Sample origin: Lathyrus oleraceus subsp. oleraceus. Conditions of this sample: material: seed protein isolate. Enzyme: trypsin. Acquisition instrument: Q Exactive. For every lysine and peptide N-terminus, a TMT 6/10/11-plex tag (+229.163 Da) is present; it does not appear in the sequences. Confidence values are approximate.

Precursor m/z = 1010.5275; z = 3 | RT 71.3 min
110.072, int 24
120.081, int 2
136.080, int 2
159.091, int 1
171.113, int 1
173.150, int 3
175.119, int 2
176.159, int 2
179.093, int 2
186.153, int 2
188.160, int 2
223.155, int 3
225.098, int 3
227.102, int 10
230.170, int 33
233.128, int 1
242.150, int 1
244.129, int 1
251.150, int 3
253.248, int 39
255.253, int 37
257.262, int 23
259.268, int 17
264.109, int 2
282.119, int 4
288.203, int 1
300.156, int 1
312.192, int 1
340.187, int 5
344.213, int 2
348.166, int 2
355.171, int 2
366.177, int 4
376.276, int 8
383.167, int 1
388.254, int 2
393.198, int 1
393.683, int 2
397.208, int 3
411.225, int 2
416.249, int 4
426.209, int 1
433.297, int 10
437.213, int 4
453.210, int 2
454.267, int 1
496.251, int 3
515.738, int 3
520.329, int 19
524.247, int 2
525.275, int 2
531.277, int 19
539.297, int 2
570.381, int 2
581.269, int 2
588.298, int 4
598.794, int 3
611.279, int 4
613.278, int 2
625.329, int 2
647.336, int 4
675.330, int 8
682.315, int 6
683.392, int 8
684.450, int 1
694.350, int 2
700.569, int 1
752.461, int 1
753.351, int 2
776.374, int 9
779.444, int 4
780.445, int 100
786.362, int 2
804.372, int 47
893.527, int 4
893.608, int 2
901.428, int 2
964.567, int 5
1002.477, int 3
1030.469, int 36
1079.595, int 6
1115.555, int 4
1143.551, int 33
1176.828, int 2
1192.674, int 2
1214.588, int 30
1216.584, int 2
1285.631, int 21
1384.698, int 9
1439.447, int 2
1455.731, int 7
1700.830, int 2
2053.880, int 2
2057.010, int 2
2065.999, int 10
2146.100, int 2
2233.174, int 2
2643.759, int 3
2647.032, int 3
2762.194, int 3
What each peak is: {"y5": 780.445, "b5": 804.372, "b7": 1030.469, "b8": 1143.551, "tag ion": 230.170, "b9": 1214.588, "imm H": 110.072, "b10": 1285.631, "b2": 531.277, "y3": 520.329, "int. EP": 227.102, "y2": 433.297, "b18": 2065.999, "a5": 776.374, "b11": 1384.698, "b4": 675.330, "y1": 376.276, "y4": 683.392, "b12": 1455.731, "y8": 1079.595, "y7": 964.567, "int. PEL": 340.187, "b1": 416.249, "int. GSH": 282.119, "a4": 647.336, "a8": 1115.555, "y6": 893.527, "int. HID": 366.177, "b3": 588.298, "int. HIDA": 437.213, "int. DAIP": 397.208, "int. HI": 251.150, "a7": 1002.477, "int. SH": 225.098, "int. HI-CO": 223.155, "int. PELA": 411.225, "int. SHID": 453.210, "b5-H2O": 786.362, "y9": 1192.674, "b15": 1700.830, "a1": 388.254, "b6": 901.428, "int. GSH-H2O": 264.109, "int. IDA": 300.156, "int. AAV": 242.150, "int. AV": 171.113, "imm W": 159.091, "int. TGSH": 383.167}
Top candidate: WDGSEPELAAVATGSHIDAIPYSGK, probability 99%
Modified residues: only the fixed ones
Bond coverage: 22 of 24
Precursor neutral mass: 3028.561 Da